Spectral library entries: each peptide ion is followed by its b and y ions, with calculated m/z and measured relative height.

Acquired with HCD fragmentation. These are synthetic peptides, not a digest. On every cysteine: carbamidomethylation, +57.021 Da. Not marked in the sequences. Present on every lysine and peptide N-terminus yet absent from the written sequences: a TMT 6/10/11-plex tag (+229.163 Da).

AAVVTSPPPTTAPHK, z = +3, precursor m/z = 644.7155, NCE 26
BEGIN PEAKS
257.171:4 y2 2+
301.207:2 b1
305.697:38 y3 2+
341.216:6 y4 2+
372.244:3 b2
376.276:7 y1
391.740:5 y5 2+
471.313:9 b3
490.790:5 y7 2+
513.335:6 y2
539.316:21 y8 2+
570.381:11 b4
587.843:100 y9 2+
610.387:66 y3
631.359:8 y10 2+
671.429:15 b5
681.424:10 y4
681.883:3 y11 2+
731.417:3 y12 2+
758.461:69 b6
778.935:2 b14 2+
780.951:1 y13 2+
782.472:7 y5
855.514:2 b7
883.520:4 y6
980.573:20 y7
1077.625:19 y8
1150.667:2 b10
1174.678:3 y9
1251.715:1 b11
1322.752:7 b12
END PEAKS

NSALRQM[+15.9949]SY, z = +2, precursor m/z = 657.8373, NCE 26
BEGIN PEAKS
269.113:36 y2
344.213:49 b1
386.237:60 b5 2+
431.245:26 b2
450.267:43 b6 2+
502.282:38 b3
523.784:70 b7 2+
567.300:100 b8 2+
615.366:85 b4
700.308:28 y5
771.467:38 b5
813.392:28 y6
884.429:43 y7
971.461:57 y8
END PEAKS

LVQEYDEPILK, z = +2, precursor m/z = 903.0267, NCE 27
BEGIN PEAKS
343.254:74 b1
376.276:83 y1
442.323:74 b2
489.360:52 y2
570.381:39 b3
699.497:81 y4
731.903:4 y10 2+
828.539:91 y5
862.487:27 b5
943.566:24 y6
977.514:100 b6
1106.557:75 b7
1203.609:4 b8
1235.672:17 y8
1316.694:22 b9
1363.731:24 y9
1429.778:22 b10
1462.799:20 y10
END PEAKS